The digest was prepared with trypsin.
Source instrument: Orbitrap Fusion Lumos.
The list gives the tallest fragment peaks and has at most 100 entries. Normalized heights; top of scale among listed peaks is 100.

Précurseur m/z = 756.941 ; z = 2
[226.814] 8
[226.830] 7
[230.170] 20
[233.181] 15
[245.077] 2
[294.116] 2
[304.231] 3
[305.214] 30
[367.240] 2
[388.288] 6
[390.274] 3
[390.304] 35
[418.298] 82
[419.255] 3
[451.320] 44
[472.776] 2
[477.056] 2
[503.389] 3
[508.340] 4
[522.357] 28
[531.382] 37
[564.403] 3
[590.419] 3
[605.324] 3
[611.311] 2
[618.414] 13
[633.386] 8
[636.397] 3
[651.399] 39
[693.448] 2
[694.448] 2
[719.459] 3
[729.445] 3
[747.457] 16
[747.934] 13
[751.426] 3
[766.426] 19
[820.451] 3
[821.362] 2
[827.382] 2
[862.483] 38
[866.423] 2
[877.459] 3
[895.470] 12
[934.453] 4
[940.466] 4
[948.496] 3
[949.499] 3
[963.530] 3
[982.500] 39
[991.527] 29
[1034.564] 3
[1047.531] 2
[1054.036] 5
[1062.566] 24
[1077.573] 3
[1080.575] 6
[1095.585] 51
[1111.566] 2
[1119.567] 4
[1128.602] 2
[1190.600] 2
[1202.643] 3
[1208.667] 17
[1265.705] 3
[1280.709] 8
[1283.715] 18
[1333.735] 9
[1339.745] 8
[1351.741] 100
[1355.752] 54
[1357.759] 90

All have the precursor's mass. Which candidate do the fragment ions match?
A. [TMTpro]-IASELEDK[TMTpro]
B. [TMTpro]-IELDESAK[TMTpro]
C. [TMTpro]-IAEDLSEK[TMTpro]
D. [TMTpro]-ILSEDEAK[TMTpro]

Answer: D

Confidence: confident, 99%
Interpreted peaks: 451.320 y1; 522.357 y2; 651.399 y3; 766.426 y4; 895.470 y5; 982.500 y6; 1095.585 y7; 418.298 b1; 531.382 b2; 618.414 b3; 747.457 b4; 862.483 b5; 991.527 b6; 1062.566 b7; 633.386 y3-H2O; 877.459 y5-H2O; 1077.573 y7-H2O; 729.445 b4-H2O; 390.304 a1; 503.389 a2; 590.419 a3; 719.459 a4; 963.530 a6; 1034.564 a7; 747.934 precursor-H2O++; 245.077 int ED; 305.214 tag ion